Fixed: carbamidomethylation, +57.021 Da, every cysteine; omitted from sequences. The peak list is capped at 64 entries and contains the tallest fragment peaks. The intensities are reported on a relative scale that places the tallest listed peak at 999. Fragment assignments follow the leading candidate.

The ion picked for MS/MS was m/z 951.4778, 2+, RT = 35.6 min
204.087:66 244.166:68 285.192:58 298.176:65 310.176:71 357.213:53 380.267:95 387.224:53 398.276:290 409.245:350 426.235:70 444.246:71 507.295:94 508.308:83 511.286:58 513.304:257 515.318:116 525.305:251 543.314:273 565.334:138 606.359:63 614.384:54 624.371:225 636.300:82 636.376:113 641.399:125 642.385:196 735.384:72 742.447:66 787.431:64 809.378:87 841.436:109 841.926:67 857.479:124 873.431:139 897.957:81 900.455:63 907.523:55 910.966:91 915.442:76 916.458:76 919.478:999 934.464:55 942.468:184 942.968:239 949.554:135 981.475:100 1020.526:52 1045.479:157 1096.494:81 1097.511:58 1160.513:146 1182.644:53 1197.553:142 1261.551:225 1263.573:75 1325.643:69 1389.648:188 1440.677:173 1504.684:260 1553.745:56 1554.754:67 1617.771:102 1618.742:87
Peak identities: y7 = 735.384; y9 = 1045.479; y10 = 1160.513; y11 = 1261.551; y12 = 1389.648; y13 = 1504.684; y14 = 1617.771; y14(2+) = 809.378; y15(2+) = 873.431; b3 = 285.192; b4 = 398.276; b5 = 513.304; b6 = 641.399; b7 = 742.447; b8 = 857.479; b9 = 1020.526; y9-CH4SO = 981.475; y11-CH4SO = 1197.553; y12-CH4SO = 1325.643; y13-CH4SO = 1440.677; y15-CH4SO(2+) = 841.436; b4-H2O = 380.267; b6-NH3 = 624.371; parent-CH4SO(2+) = 919.478; parent-H2O(2+) = 942.468; parent-NH3(2+) = 942.968; internal KID = 357.213
Peptide candidates:
#1 GVKIDKTDYM(ox)VGSYGPR (0.99)
Chemical formula: C83H132N22O27S; Precursor error: +3.0 ppm; Bond coverage: 9 of 16; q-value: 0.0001; Protein match: Rho GDP-dissociation inhibitor 1 (ARHGDIA, P52565); Location: 136-152; Organism: Homo sapiens; Residues whose order the peaks leave open: G1-V2, V11-R17

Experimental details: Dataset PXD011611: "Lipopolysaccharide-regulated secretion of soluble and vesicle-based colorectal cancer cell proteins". The origin of the sample is Homo sapiens. Sample conditions: health: colorectal cancer. Proteins were cut into peptides with trypsin. Spectra from Q Exactive, fragmentation method HCD.